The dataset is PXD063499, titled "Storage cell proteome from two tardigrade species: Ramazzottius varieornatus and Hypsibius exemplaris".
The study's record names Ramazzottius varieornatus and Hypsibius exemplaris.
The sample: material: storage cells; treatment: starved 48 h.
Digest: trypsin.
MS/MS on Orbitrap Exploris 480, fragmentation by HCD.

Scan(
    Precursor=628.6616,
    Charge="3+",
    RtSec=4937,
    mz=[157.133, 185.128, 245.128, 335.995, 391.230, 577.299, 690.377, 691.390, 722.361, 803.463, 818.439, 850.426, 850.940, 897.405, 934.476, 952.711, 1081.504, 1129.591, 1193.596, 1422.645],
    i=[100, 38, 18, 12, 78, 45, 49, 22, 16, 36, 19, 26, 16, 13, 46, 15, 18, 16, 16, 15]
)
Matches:
1. ALANAHIDGAM[Oxidation]ILGEPFK	90%
Molecular formula: C84H134N22O25S; Monoisotopic mass: 1882.9611 Da; Mass error: +1.0 ppm; Share of listed intensity explained: 85%; From protein: ABC1 atypical kinase-like domain-containing protein (RvY_05159-1, A0A1D1UUP4); Location: 316-333; Species: Ramazzottius varieornatus; Measured neutral mass: 1882.963 Da
Marked peaks: 157.133: a2, 391.230: y3, 690.377: y6, 934.476: b10, 577.299: y5, 185.128: b2, 803.463: y7, 850.426: y16(2+), 691.390: b7, 245.128: internal PF, 1081.504: b11, 1193.596: y11, 1129.591: y11-CH4SO, 722.361: y13(2+)